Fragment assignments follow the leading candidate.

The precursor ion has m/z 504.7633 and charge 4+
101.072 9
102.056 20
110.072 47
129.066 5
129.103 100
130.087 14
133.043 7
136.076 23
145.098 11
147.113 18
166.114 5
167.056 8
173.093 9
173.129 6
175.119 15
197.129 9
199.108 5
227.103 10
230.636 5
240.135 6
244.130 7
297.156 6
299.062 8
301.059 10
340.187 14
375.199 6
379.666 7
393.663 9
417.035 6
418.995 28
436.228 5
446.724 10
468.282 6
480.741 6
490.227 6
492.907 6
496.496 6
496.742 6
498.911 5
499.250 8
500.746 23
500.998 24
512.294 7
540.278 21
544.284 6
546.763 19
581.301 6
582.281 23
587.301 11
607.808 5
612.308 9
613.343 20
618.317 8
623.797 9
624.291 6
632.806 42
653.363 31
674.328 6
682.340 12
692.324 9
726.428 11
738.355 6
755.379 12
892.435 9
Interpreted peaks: y1 (147.113), y3 (375.199), y4 (490.227), y5 (618.317), y6 (755.379), y7 (892.435), y7 2+ (446.724), y9 2+ (546.763), y10 2+ (582.281), y11 2+ (632.806), y12 2+ (682.340), b5 (540.278), b6 (653.363), y1-H2O (129.103), y1-NH3 (130.087), y2-NH3 (244.130), y6-NH3 (738.355), y11-H2O 2+ (623.797), y11-NH3 2+ (624.291), b3-NH3 (297.156), PEI internal (340.187), KPEI internal (468.282), imm. E (102.056), imm. H (110.072)
Assignment: NAKPEIVTAAEHHKDNNK, probability 0.99
Modifications: none; Elemental formula: C85H138N28O29; Mass error: +2.8 ppm; Share of listed intensity explained: 54%

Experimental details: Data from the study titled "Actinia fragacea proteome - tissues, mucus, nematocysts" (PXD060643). Sample origin: Actinia fragacea. Experimental condition: extract: SDT buffer protein extract, trypsin digest. Enzyme used for proteolysis: trypsin. MS/MS on Q Exactive HF, fragmentation by HCD.